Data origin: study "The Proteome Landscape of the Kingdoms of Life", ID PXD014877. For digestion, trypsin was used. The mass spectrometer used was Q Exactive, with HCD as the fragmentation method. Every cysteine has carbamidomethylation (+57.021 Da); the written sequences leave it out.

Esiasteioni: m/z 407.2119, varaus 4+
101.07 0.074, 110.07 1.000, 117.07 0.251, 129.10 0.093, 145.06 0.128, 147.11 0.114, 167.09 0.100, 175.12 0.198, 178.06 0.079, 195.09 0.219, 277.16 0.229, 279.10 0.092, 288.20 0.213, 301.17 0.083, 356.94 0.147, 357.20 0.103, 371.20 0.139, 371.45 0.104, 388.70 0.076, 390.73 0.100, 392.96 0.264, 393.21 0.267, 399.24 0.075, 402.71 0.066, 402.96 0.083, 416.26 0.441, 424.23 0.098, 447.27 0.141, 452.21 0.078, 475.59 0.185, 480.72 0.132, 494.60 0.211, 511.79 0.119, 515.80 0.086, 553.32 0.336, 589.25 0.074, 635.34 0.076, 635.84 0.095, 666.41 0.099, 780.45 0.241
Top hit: GSGHQEHINIHQLR, probability 99%
Mods: none | Matched intensity: 87% | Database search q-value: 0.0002 | Measured neutral mass: 1624.818 Da | Order not shown by the fragments: H4-E6
Fragment annotation: 175.12 (y1), 288.20 (y2), 416.26 (y3), 553.32 (y4), 277.16 (y4(2+)), 666.41 (y5), 780.45 (y6), 390.73 (y6(2+)), 447.27 (y7(2+)), 515.80 (y8(2+)), 475.59 (y11(3+)), 356.94 (y11(4+)), 494.60 (y12(3+)), 371.20 (y12(4+)), 392.96 (y13(4+)), 145.06 (b2), 480.72 (b9(2+)), 399.24 (y3-17), 635.34 (y10-18(2+)), 635.84 (y10-17(2+)), 117.07 (a2), 402.71 (prec-18(4+)), 402.96 (prec-17(4+)), 167.09 (GH-28 internal), 195.09 (GH internal), 101.07 (imm Q), 110.07 (imm H), 357.20 (y11(4+) iso1), 371.45 (y12(4+) iso1), 393.21 (y13(4+) iso1)